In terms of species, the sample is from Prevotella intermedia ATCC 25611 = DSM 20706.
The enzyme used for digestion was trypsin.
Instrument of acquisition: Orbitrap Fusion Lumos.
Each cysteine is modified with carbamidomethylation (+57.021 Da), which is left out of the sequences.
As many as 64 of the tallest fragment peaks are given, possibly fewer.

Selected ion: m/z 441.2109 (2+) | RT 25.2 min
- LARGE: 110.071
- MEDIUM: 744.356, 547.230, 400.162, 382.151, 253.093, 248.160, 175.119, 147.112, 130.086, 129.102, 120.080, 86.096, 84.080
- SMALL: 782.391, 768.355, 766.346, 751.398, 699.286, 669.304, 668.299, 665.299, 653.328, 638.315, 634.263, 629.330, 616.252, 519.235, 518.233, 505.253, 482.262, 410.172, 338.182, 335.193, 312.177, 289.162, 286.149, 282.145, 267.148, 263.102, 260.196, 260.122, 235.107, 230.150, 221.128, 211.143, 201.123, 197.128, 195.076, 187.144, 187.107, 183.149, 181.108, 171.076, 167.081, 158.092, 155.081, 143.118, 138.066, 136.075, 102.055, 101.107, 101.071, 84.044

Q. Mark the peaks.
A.
m/z 84.080: Imm-K-NH3
m/z 101.107: Imm-K
m/z 110.071: Imm-H
m/z 120.080: Imm-F
m/z 129.102: y1-H2O
m/z 130.086: y1-NH3
m/z 147.112: y1
m/z 230.150: y2-H2O
m/z 235.107: int. FS
m/z 248.160: y2
m/z 253.093: b2
m/z 263.102: int. DF
m/z 335.193: y3
m/z 382.151: b3-H2O
m/z 400.162: b3
m/z 410.172: int. DFF
m/z 482.262: y4
m/z 519.235: a4
m/z 547.230: b4
m/z 616.252: b5-H2O
m/z 629.330: y5
m/z 634.263: b5
m/z 744.356: y6

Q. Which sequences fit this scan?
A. HDFFSTK
Confidence: firm

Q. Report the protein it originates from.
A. Outer membrane protein beta-barrel domain-containing protein (CTM46_00655, A0A2D3LHT2), residues 238 to 244; number of other genes with the same peptide: 9.